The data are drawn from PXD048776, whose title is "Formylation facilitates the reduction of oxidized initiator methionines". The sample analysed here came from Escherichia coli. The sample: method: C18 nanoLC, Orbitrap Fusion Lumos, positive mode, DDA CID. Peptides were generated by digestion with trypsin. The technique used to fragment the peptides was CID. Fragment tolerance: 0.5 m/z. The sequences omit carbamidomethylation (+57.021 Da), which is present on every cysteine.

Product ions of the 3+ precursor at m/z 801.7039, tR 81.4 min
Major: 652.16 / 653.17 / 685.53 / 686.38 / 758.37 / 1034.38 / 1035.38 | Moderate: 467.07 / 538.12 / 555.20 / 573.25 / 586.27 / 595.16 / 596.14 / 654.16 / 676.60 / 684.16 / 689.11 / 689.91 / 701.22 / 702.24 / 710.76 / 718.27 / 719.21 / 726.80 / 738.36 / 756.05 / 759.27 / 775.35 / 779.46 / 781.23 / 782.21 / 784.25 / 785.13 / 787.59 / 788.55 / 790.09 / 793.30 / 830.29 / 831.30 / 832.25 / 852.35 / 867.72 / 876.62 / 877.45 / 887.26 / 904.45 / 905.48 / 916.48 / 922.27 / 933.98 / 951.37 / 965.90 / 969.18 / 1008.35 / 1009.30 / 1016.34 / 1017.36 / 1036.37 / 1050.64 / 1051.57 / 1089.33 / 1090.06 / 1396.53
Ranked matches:
- TLCVVQEGFPTYGGLEGGAM(diox)ER (strong)
Modifications: dioxidation on M20; Calculated mass: 2402.0882 Da; Share of listed intensity explained: 54%; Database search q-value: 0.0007; Protein match: Tryptophanase (tnaA, Q8XB34); Position in protein: 296-317; Taxon: Escherichia coli
Peak annotations: 685.53 is y13++, 652.16 is y6, 1034.38 is b9, 653.17 is y6 M+1, 781.23 is y7, 595.16 is y5, 876.62 is b16++, 726.80 is b13++, 787.59 is y15++, 969.18 is b19++, 852.35 is y16++, 467.07 is y3, 782.21 is y7 M+1, 965.90 is y18++, 1050.64 is b20++, 573.25 is b5, 1008.35 is y10, 830.29 is b7, 701.22 is b6, 596.14 is y5 M+1, 1009.30 is y10 M+1, 1017.36 is b9-NH3, 538.12 is y4, 887.26 is b8, 586.27 is y11++, 1016.34 is b9-H2O, 951.37 is y9, 684.16 is b6-NH3, 555.20 is b5-H2O, 702.24 is b6 M+1